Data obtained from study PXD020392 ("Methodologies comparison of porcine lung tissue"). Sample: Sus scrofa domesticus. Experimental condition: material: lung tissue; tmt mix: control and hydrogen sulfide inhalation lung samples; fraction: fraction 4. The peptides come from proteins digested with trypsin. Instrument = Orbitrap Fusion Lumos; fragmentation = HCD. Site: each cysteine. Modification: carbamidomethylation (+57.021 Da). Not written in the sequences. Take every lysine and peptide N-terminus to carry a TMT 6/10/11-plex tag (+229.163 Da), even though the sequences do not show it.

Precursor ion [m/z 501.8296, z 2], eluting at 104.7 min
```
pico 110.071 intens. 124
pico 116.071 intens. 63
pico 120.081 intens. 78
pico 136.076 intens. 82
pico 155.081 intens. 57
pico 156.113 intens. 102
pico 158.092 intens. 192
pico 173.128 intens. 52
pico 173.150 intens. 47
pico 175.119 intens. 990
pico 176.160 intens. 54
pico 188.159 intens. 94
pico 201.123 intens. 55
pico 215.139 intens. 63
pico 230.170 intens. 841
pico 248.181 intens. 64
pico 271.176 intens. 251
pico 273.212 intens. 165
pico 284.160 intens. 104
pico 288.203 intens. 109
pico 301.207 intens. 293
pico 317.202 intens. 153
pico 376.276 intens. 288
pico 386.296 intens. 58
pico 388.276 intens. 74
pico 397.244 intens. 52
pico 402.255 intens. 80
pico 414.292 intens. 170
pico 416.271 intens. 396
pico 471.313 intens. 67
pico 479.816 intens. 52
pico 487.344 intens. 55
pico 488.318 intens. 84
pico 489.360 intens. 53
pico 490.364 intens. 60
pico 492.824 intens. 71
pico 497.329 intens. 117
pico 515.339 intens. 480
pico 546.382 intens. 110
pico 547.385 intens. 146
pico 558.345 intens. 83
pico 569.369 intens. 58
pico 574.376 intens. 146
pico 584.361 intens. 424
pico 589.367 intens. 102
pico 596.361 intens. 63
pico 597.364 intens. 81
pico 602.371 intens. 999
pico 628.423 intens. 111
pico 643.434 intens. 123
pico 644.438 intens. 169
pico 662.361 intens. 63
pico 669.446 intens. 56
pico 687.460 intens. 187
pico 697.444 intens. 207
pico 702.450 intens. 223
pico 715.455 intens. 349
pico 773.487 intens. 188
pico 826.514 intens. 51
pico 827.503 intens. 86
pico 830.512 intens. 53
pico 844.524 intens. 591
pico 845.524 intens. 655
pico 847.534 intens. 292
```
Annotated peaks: {"y1": 175.119, "y2": 288.203, "y4": 488.318, "y5": 589.367, "y6": 702.450, "b1": 301.207, "b2": 414.292, "b3": 515.339, "b4": 602.371, "b5": 715.455, "y1-NH3": 158.092, "y2-NH3": 271.176, "b3-H2O": 497.329, "b4-H2O": 584.361, "b5-H2O": 697.444, "a1": 273.212, "a2": 386.296, "a3": 487.344, "a4": 574.376, "a5": 687.460, "precursor-H2O++": 492.824, "SI-CO internal": 173.128, "SI internal": 201.123, "LT internal": 215.139, "whole tag": 230.170}
Rank 1: ALTSILR 0.75; or ALTSLLR 0.10; or AITSLLR 0.10
I/L variants: identical fragment masses.
Precursor neutral mass: 1001.645 Da